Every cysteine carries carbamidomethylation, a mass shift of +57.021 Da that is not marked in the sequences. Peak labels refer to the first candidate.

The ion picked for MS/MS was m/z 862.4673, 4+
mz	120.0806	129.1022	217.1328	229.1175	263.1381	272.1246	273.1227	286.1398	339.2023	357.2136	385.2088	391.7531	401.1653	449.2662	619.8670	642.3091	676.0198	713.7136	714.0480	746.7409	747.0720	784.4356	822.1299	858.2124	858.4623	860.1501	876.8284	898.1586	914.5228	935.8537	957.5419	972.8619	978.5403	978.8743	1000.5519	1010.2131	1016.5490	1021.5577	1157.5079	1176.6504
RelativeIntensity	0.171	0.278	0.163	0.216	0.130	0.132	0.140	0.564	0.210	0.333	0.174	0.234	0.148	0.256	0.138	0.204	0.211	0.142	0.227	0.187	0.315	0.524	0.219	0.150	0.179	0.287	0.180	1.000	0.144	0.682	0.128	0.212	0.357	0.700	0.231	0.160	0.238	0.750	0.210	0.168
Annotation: y7^2 (391.7531); y8^2 (449.2662); y11^2 (619.8670); y18^3 (676.0198); y19^3 (713.7136); y20^3 (746.7409); y21^3 (784.4356); y22^3 (822.1299); y23^3 (860.1501); y24^3 (898.1586); y25^3 (935.8537); y26^3 (978.5403); y27^3 (1021.5577); b2 (229.1175); b3 (286.1398); b4 (385.2088); b6 (642.3091); a4 (357.2136); precursor-NH3^4 (858.2124); int(DGV) (272.1246); int(DGVE) (401.1653); y19^3 M+1 (714.0480); y20^3 M+1 (747.0720); precursor-NH3^4 M+1 (858.4623); y26^3 M+1 (978.8743)
Candidate peptides:
1. IDGVEQLNNILVIGM[Oxidation]TNRPDLIDDALLRPGR [99%]
Explained intensity: 75%; Cleavages seen: 15 of 30

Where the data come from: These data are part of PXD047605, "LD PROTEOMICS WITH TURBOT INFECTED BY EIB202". Source organism: Scophthalmus maximus. Recorded for this sample: material: liver lipid droplets; time: 48 hours post-injection; treatment: PBS injection (control). Cleaved with trypsin. Measured on Q Exactive HF (HCD).